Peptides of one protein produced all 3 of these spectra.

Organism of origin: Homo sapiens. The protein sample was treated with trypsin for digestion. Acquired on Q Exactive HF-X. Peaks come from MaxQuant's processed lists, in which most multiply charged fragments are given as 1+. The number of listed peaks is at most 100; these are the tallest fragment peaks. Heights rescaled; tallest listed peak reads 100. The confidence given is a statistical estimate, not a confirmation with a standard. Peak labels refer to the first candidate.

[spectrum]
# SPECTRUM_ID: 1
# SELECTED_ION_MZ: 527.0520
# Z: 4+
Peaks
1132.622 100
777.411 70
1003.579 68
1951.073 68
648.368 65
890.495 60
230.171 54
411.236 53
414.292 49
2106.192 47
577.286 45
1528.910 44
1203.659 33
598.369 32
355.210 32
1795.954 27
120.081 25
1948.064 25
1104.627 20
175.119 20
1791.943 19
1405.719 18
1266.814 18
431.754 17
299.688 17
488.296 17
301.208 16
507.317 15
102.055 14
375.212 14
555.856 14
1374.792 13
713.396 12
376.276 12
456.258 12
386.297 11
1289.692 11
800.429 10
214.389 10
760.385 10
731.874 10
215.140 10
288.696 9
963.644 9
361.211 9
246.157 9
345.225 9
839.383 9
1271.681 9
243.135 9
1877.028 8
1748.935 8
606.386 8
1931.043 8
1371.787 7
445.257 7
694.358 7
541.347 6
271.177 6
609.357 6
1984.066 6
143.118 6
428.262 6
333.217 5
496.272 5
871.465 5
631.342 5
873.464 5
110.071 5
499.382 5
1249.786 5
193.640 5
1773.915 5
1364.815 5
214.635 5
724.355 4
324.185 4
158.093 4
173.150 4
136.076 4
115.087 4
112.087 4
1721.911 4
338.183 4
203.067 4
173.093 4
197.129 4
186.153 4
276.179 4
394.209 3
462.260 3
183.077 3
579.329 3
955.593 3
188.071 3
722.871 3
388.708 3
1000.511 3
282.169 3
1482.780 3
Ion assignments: intact tag at 230.17, b3 at 577.29, y8 at 1528.91, F immonium at 120.08, y6 at 1266.81, y2 at 507.32, y5^2+ at 555.86, y1 at 376.28, y4 at 963.64, b1 at 361.21, b5 at 839.38, y3 at 606.39, a1 at 333.22, y6-NH3 at 1249.79, y7-NH3 at 1364.82, b4 at 724.36, R-NH3 immonium at 112.09, b2 at 462.26, b8-NH3 at 1482.78
Sequence: [+229.1629]-MTDFDRFK[+229.1629]VMK[+229.1629] [0.99]

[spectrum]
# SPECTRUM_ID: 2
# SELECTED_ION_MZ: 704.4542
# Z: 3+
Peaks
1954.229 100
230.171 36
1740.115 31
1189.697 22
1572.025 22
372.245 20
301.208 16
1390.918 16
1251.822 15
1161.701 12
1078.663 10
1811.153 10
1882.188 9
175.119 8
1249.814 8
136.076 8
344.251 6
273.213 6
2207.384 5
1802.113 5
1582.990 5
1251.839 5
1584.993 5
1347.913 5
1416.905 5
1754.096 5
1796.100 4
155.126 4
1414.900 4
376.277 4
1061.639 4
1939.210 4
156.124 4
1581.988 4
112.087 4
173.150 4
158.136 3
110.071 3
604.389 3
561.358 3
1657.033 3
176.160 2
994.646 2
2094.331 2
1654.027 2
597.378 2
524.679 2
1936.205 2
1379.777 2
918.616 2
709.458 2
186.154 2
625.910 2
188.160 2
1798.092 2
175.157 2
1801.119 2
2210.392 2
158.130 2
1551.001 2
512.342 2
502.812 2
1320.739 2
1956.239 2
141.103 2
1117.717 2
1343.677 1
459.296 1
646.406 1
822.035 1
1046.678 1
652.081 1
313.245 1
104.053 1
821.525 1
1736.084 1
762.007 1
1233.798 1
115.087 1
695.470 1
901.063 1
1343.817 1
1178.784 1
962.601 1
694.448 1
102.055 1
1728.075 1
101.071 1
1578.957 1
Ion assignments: intact tag at 230.17, y10 at 1740.12, y8 at 1572.03, b2 at 372.25, b1 at 301.21, y11 at 1811.15, a2 at 344.25, a1 at 273.21, y1 at 376.28, y11^3+ at 604.39, y3 at 561.36, b6 at 994.65, b8^2+ at 597.38, y4 at 918.62, b9 at 1551.00, y6 at 1117.72, y9^2+ at 822.04, y5 at 1046.68, b11 at 1736.08, int PAPK[+229.1629]A at 694.45, Q immonium at 101.07
Sequence: [+229.1629]-AAPAPK[+229.1629]AQK[+229.1629]GQK[+229.1629] [0.99]

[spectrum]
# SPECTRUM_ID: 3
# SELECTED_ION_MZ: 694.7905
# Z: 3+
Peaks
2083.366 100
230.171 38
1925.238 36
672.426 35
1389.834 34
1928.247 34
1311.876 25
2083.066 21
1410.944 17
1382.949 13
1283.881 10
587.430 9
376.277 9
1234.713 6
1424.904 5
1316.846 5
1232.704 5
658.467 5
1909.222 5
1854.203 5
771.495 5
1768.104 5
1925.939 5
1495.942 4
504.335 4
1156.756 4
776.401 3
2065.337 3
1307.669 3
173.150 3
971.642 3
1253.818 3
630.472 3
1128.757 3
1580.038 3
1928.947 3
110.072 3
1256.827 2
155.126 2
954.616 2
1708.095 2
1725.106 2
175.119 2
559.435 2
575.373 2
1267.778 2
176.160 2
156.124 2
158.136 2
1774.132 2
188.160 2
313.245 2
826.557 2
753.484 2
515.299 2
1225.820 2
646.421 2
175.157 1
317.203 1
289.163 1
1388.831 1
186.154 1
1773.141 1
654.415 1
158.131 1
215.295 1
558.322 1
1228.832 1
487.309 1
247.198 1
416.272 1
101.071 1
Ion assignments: intact tag at 230.17, y4 at 672.43, b6 at 1311.88, b7 at 1410.94, a7 at 1382.95, a6 at 1283.88, b1 at 587.43, y1 at 376.28, y9 at 1424.90, b2 at 658.47, y5 at 771.50, y10 at 1495.94, y2 at 504.34, a2 at 630.47, y6 at 1128.76, b5 at 954.62, a1 at 559.44, y3 at 575.37, b4 at 826.56, int PAQK[+229.1629]V at 753.48, y4-H2O at 654.42, y2-NH3 at 487.31, Q immonium at 101.07
Sequence: [+229.1629]-K[+229.1629]APAQK[+229.1629]VPAQK[+229.1629] [0.99]

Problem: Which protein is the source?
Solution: Large ribosomal subunit protein eL14 (RPL14, P50914).

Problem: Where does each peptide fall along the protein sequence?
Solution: MTDFDRFKVMK (104-114), KAPAQKVPAQK (172-182), AAPAPKAQKGQK (188-199).

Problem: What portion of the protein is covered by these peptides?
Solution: Of 215 residues, they cover 34 (16%).